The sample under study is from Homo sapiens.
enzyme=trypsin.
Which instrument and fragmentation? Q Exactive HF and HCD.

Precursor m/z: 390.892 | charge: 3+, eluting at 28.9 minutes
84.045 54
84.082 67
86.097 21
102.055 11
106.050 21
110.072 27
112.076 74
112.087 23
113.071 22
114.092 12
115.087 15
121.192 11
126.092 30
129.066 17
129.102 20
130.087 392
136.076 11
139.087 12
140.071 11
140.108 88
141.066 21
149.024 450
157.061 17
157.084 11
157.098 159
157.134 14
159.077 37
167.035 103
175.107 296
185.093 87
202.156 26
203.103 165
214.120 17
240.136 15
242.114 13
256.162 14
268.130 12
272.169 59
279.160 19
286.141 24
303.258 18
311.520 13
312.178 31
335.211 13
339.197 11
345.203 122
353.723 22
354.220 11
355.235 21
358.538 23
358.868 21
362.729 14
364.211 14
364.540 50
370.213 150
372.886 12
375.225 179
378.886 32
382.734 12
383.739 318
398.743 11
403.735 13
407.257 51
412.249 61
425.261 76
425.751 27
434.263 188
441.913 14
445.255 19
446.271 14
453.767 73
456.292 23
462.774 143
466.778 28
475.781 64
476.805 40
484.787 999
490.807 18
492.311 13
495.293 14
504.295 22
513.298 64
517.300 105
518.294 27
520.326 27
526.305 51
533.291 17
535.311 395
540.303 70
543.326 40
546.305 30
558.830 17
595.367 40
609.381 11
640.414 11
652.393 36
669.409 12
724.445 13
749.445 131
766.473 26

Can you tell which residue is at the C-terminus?
Arginine, symbol R.

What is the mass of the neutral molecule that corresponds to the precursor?
1169.654 Da = 3 × (m/z − 1.00728).

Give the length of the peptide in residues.
Its length is 10 residues.

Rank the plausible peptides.
TTTTPGRK(+56.03)PR (prob. 0.90)

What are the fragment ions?
y2 at 272.169; y3 at 456.292; y5 at 669.409; y5++ at 335.211; y6 at 766.473; y6++ at 383.739; y7++ at 434.263; y8++ at 484.787; y9++ at 535.311; b2 at 203.103; y4-NH3 at 595.367; y5-NH3 at 652.393; y6-NH3 at 749.445; y6-NH3++ at 375.225; y7-H2O++ at 425.261; y7-NH3++ at 425.751; y8-H2O++ at 475.781; y9-H2O++ at 526.305; b2-H2O at 185.093; b3-H2O at 286.141; a2 at 175.107; Imm-R-NH3 at 112.087

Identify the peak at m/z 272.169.
m/z 272.169 is labelled y2, which refers to the last 2 residues (PR), charge 1+.

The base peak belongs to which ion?
The ion y8++ gives the peak at m/z 484.787; it corresponds to the last 8 residues (TTPGRKPR), charge 2+.

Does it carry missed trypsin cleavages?
1 left uncut: after R7.